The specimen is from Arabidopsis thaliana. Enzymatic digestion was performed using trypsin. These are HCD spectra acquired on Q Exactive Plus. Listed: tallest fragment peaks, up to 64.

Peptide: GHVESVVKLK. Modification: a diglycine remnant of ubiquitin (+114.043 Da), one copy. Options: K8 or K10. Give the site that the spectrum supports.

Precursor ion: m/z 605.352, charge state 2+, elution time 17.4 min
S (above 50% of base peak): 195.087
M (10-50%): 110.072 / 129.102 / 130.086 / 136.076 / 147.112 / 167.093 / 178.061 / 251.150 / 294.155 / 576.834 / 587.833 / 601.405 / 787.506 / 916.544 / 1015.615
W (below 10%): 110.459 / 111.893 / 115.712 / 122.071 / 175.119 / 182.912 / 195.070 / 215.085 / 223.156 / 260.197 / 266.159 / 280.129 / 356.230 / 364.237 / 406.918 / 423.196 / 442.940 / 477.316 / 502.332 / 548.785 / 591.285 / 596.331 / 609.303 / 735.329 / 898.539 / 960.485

The ions y1 at 147.112 and y2 at 260.197 fit K8 and not K10. The modified residue is K8: GHVESVVK[+114.0429]LK.

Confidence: very high
Interpreted peaks: 195.09 (b2), 1015.62 (y8), 916.54 (y7), 294.16 (b3), 110.07 (imm H), 167.09 (a2), 787.51 (y6), 147.11 (y1), 129.10 (y1-H2O), 576.83 (y9 2+), 130.09 (y1-NH3), 601.41 (y4), 591.29 (b6-H2O), 423.20 (b4), 356.23 (int K[+114.0429]L), 502.33 (y3), 898.54 (y7-H2O), 266.16 (a3), 609.30 (b6), 260.20 (y2)